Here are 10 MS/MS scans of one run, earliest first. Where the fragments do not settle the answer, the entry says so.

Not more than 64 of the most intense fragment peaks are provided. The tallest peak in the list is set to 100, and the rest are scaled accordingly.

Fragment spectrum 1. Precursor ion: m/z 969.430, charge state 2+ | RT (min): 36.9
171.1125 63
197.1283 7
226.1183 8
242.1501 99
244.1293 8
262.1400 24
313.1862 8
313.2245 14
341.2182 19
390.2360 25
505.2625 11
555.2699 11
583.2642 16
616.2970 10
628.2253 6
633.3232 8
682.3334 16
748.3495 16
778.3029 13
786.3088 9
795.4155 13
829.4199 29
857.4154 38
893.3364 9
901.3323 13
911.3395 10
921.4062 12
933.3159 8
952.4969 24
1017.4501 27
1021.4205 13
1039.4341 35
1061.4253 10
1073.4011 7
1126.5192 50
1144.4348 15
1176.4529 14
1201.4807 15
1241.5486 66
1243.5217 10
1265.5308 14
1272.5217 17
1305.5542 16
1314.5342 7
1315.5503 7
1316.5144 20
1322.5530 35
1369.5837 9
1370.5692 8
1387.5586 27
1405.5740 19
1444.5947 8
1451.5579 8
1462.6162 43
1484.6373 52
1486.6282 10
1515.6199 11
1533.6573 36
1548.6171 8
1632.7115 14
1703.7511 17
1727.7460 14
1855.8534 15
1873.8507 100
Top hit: AVAVAGM(ox)GPEPGDDQDKDK with a sodium ion in place of a proton (+21.982 Da); the site is not settled (0.90)
From protein: Cytosol aminopeptidase domain-containing protein (g.27273, A0A1B6GLC1)
Explained peaks:
ion	m/z
b2	171.1125
b3	242.1501
y2-H2O	244.1293
y2	262.1400
a4	313.2245
b4	341.2182
y3	390.2360
y4	505.2625
y5-NH3	616.2970
PGDDQD internal	628.2253
y5	633.3232
y6	748.3495
b10-CH4SO	857.4154
b10	921.4062
y9	1017.4501
b13-CH4SO	1126.5192
b14-CH4SO	1241.5486
y11	1265.5308
b14	1305.5542
y12	1322.5530
y13-H2O	1451.5579
y14-CH4SO	1462.6162
b16-CH4SO	1484.6373
b16	1548.6171
y16-CH4SO	1632.7115
y17-CH4SO	1703.7511
b18-CH4SO	1727.7460

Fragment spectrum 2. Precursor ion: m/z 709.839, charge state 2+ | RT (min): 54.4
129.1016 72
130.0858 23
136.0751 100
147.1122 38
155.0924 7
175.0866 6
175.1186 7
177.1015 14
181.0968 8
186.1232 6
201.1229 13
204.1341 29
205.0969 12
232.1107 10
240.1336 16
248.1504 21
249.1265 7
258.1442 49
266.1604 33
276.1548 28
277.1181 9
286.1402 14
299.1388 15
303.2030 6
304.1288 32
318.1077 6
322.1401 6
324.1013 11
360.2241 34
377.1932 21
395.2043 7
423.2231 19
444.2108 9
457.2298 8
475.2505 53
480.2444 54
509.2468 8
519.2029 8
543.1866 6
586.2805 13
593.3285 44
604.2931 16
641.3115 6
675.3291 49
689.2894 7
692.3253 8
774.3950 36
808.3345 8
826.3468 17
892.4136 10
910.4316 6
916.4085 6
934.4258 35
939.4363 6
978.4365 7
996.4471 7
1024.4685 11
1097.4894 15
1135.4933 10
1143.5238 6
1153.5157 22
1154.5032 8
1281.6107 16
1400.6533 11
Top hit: HKENW(ox)DIGFEK (0.75)
Explained peaks:
ion	m/z
y1-H2O	129.1016
y1-NH3	130.0858
y1	147.1122
b2-H2O	248.1504
y2-H2O	258.1442
b2	266.1604
y2	276.1548
DIG internal	286.1402
b3-H2O	377.1932
b3	395.2043
y3	423.2231
y4	480.2444
b4	509.2468
y5	593.3285
y10++	641.3115
b6-H2O	808.3345
b6	826.3468
y7-H2O	892.4136
y7	910.4316
b7	939.4363
b8-H2O	978.4365
b8	996.4471
y8	1024.4685
y9-H2O	1135.4933
b9	1143.5238
y9	1153.5157
y10	1281.6107

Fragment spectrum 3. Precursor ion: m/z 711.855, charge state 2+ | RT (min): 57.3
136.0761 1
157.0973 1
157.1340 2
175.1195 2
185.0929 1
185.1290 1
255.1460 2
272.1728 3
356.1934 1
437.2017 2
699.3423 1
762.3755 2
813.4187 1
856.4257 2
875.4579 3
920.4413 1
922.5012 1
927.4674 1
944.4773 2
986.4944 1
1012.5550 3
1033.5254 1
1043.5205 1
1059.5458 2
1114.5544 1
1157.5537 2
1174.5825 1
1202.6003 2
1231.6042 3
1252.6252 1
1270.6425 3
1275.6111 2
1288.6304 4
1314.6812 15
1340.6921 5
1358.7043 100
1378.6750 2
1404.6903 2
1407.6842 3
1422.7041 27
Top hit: ALTEAPANLM(ox)TPR plus a sodium ion in place of a proton (+21.982 Da), site not determined (0.35)
Explained peaks:
ion	m/z
a2	157.1340
y1	175.1195
b2	185.1290
y2-NH3	255.1460
y2	272.1728
y3-NH3	356.1934
b4	437.2017
b10-CH4SO	986.4944
y11-CH4SO	1174.5825
parent	1422.7041

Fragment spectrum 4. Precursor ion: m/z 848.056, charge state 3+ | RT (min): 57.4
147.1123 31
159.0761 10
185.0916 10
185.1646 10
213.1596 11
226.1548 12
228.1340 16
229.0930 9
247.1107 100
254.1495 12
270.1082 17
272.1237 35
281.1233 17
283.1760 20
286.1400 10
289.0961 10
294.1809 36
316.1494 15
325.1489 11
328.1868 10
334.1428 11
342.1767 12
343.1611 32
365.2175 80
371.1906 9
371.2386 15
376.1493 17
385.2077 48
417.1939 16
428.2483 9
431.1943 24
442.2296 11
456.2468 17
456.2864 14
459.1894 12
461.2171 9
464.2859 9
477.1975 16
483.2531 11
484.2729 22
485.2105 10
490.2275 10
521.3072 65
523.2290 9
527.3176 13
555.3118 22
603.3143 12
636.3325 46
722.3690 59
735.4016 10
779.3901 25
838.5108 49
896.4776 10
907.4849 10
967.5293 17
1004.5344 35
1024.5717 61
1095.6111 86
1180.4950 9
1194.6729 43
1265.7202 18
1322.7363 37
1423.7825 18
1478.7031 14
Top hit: GTEFNNLC(cam)QSSGENPK(cam)PYDTVK (0.35)
Explained peaks:
ion	m/z
y1	147.1123
b2	159.0761
b3-H2O	270.1082
y6	722.3690
y7	907.4849
y8	1004.5344
y13	1478.7031

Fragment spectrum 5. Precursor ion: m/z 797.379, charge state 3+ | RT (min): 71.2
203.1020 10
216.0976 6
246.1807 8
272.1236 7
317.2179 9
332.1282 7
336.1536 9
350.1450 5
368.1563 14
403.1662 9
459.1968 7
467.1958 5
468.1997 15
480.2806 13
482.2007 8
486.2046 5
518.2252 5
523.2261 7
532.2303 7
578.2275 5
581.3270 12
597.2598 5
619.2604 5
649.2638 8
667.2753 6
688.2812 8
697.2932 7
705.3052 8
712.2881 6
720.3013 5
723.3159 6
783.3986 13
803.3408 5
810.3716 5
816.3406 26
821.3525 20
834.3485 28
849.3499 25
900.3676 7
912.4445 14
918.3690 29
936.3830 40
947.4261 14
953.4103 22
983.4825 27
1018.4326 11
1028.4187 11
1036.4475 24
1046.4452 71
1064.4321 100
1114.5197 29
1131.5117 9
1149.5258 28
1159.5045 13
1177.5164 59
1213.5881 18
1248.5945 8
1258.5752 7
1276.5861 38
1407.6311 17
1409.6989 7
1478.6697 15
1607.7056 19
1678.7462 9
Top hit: TEHTQN(deam)HSQIVMAEAMTYAVK (0.95)
Chemical formula: C101H160N28O35S2 | Calculated mass: 2389.1042 Da | From protein: Cytosol aminopeptidase (g.23098, A0A1B6G7K8)
Explained peaks:
ion	m/z
a2	203.1020
SQ internal	216.0976
y2	246.1807
AEA internal	272.1236
y3	317.2179
MAE internal	332.1282
TYA internal	336.1536
b3-H2O	350.1450
b3	368.1563
MAEA internal	403.1662
AMTY internal	467.1958
y4	480.2806
HTQN(deam) internal	482.2007
y5	581.3270
b5	597.2598
b6	712.2881
y7	783.3986
a7	821.3525
b7	849.3499
y8	912.4445
b8-H2O	918.3690
b8	936.3830
y9	983.4825
b9	1064.4321
y10	1114.5197
a10	1149.5258
b10-H2O	1159.5045
b10	1177.5164
y11	1213.5881
a11	1248.5945
b11-H2O	1258.5752
b11	1276.5861
b12	1407.6311
b13	1478.6697
b14	1607.7056
b15	1678.7462

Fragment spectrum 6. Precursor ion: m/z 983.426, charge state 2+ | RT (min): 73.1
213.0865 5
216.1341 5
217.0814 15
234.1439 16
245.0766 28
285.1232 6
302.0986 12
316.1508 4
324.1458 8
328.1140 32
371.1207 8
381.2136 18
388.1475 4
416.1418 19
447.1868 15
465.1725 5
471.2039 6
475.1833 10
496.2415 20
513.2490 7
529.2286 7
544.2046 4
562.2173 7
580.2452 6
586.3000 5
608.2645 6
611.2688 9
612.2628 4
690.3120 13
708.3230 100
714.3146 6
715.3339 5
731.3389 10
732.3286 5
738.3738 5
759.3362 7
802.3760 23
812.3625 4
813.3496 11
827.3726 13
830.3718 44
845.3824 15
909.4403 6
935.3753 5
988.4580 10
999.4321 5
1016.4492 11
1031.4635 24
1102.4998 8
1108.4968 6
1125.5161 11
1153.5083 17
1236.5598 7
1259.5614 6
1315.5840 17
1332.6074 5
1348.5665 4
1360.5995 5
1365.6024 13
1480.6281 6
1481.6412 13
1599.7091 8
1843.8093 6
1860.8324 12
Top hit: none found

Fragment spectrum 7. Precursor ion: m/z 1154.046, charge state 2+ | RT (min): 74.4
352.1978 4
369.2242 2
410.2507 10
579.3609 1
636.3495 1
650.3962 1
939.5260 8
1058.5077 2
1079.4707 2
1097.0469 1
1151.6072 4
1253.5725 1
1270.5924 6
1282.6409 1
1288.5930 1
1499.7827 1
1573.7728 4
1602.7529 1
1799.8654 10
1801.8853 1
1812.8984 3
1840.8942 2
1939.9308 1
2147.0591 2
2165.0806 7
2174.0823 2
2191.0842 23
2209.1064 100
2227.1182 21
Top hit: RLAS(ph)PEYQMPDSTTAPLPPR (0.90)
Chemical formula: C97H156N27O34PS | Calculated mass: 2306.0766 Da
Explained peaks:
ion	m/z
y3-NH3	352.1978
y3	369.2242
b4-H3PO4	410.2507
y5	579.3609
b6-H3PO4	636.3495
y6	650.3962
y9	939.5260
b9-H3PO4	1058.5077
y11	1151.6072
b11-H3PO4	1270.5924
y12	1282.6409
y14	1573.7728
y16	1799.8654
b17-H3PO4	1840.8942
y18-H3PO4	1939.9308

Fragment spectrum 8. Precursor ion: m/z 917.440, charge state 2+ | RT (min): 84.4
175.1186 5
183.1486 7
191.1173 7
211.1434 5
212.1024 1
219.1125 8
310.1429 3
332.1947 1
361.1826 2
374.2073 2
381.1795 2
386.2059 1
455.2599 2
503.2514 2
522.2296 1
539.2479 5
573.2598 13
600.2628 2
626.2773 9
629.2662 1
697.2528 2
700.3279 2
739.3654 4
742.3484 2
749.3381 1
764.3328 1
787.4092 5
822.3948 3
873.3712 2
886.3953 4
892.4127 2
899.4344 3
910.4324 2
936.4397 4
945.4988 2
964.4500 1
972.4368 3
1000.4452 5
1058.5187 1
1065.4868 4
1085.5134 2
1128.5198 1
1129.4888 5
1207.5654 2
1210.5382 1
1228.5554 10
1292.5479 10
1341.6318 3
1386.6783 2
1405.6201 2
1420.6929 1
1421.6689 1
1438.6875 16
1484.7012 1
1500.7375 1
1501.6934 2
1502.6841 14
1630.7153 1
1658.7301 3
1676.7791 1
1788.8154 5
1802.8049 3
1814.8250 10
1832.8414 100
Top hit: AFIPLYENM(ox)LSGTAM(diox)K (0.90)
Chemical formula: C81H128N18O26S2 | Calculated mass: 1832.8689 Da | From protein: Cytosol aminopeptidase (g.23098, A0A1B6G7K8)
Explained peaks:
ion	m/z
a2	191.1173
b2	219.1125
y2	310.1429
b3	332.1947
PLY internal	374.2073
y3	381.1795
PLYE internal	503.2514
y5	539.2479
y6	626.2773
y7	739.3654
y8	886.3953
y9-CH4SO	936.4397
y9	1000.4452
y10-CH4SO	1065.4868
y10	1129.4888
y11-CH4SO	1228.5554
y11	1292.5479
y12-CH4SO	1341.6318
y12	1405.6201
y13-CH4SO	1438.6875
y13	1502.6841

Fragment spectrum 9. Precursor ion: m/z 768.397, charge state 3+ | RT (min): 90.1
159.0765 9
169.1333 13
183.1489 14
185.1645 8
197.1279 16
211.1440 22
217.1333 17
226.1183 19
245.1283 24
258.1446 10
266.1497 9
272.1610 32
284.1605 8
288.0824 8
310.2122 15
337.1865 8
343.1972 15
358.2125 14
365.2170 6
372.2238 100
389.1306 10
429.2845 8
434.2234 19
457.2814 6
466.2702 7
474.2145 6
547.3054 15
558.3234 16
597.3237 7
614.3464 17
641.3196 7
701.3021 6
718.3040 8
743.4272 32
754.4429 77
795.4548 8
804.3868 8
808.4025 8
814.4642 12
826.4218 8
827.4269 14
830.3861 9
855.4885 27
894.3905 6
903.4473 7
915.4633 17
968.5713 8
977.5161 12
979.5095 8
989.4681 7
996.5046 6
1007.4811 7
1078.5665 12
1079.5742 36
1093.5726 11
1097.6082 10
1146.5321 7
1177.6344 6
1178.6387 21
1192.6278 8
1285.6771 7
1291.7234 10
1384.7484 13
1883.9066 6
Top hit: SALAYTN(deam)GDIAQELTPVSVPQK (0.90)
Chemical formula: C101H163N25O36 | Calculated mass: 2302.1693 Da
Explained peaks:
ion	m/z
b2	159.0765
y2-NH3	258.1446
PVS-H2O internal	266.1497
b3	272.1610
PVS internal	284.1605
N(deam)GD internal	288.0824
b4	343.1972
y3	372.2238
TN(deam)GD internal	389.1306
y5	558.3234
y7	754.4429
y8	855.4885
b9	894.3905
y9	968.5713
b10-H2O	989.4681
b10	1007.4811
y10	1097.6082

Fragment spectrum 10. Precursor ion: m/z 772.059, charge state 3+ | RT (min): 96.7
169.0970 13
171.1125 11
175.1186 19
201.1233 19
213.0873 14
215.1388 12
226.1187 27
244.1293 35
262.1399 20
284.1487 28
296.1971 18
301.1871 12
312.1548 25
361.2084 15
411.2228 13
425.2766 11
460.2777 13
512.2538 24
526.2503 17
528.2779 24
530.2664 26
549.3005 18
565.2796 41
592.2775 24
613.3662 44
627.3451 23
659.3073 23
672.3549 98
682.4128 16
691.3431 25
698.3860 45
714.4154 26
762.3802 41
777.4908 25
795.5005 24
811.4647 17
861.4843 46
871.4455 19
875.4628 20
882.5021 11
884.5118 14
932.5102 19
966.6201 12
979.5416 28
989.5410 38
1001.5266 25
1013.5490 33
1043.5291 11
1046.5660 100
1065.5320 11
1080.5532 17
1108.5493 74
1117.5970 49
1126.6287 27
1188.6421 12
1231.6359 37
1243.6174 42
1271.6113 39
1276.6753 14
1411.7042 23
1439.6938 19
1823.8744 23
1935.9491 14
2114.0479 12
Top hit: VTLLSNLSEEYPAIAVSGM(ox)GPK with a sodium ion in place of a proton (+21.982 Da); the site is not settled (0.40)
Explained peaks:
ion	m/z
b2	201.1233
b3-H2O	296.1971
y3	301.1871
y6-CH4SO	528.2779
y6	592.2775
y7-CH4SO	627.3451
y7	691.3431
y8-CH4SO	698.3860
y8	762.3802
y9-CH4SO	811.4647
y9	875.4628
y10-CH4SO	882.5021
a10	1080.5532
b10	1108.5493
a11	1243.6174
b11	1271.6113
a13	1411.7042
b13	1439.6938
y18-CH4SO	1823.8744
y20	2114.0479

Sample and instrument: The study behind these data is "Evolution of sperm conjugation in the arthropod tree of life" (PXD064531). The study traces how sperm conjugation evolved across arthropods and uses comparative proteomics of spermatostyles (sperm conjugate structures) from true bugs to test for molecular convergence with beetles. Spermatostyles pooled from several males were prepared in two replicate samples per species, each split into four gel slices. Experimental condition: organism: Cuerna striata; material: spermatostyles (pooled from several males); extract: SDS-PAGE gel slice, in-gel tryptic digest; fraction: gel slice 3. Digestion enzyme: trypsin. The mass spectrometer was Orbitrap Fusion Lumos.